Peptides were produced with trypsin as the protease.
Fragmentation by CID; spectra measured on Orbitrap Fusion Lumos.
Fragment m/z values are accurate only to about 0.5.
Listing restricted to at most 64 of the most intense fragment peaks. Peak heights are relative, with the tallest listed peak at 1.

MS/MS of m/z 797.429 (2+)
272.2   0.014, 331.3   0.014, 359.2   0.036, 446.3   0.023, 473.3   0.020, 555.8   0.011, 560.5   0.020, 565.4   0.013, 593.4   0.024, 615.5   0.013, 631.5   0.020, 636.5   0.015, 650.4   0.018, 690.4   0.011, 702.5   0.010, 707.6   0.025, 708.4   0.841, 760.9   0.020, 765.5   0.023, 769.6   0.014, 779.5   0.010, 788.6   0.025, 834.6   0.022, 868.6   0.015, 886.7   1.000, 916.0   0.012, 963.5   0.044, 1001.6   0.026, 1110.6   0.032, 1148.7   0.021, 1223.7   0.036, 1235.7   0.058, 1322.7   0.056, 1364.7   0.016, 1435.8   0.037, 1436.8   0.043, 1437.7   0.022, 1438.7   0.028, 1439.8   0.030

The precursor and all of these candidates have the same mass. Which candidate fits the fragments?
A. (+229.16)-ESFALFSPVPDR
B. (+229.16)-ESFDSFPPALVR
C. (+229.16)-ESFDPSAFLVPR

C
For the b and y ions, the match counts are 6 for A, 9 for B and 15 for C.

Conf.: 0.99
Fragment matches: y_2 = 272.2, a_1 = 331.3, b_1 = 359.2, b_2 = 446.3, a_3 = 565.4, b_3 = 593.4, y_5 = 631.5, b_4-H2O = 690.4, b_4 = 708.4, y_8-H2O = 868.6, y_8 = 886.7, b_7 = 963.5, y_9 = 1001.6, b_8 = 1110.6, y_10 = 1148.7, b_9 = 1223.7, y_11 = 1235.7, b_10 = 1322.7